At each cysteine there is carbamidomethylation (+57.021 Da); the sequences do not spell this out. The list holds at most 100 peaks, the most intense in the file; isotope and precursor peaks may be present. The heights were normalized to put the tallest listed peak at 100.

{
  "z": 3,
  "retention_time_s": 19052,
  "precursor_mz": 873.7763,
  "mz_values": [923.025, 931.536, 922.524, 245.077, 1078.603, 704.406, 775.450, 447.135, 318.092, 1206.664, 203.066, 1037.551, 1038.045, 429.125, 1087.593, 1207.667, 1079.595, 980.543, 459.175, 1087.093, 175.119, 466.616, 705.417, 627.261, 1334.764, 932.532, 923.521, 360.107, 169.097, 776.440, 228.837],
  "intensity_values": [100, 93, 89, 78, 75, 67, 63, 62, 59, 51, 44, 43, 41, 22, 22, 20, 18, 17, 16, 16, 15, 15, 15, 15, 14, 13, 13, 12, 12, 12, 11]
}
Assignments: 175.119 is y(1), 704.406 is y(6), 775.450 is y(7), 931.536 is y(9), 1078.603 is y(10), 1206.664 is y(11), 1334.764 is y(12), 922.524 is y(17)^2+, 1037.551 is y(19)^2+, 1087.093 is y(20)^2+, 203.066 is b(2), 318.092 is b(3), 447.135 is b(4), 429.125 is b(4)-H2O, 169.097 is PA internal, 245.077 is DE internal, 459.175 is DDEV internal, 923.025 is y(17)^2+ isotope, 923.521 is y(17)^2+ 2nd isotope, 932.532 is y(9) isotope, 1038.045 is y(19)^2+ isotope, 1087.593 is y(20)^2+ isotope, 1207.667 is y(11) isotope
Possible sequences:
1) SDDEVDDPAVELKQFGVAPFTIAR	good
Elemental formula: C116H179N29O40
Matched intensity: 90%

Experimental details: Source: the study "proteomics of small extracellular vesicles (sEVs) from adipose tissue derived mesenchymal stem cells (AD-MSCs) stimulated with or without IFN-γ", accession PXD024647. This one is from Homo sapiens. Peptides were generated by digestion with trypsin. Measured on Q Exactive HF.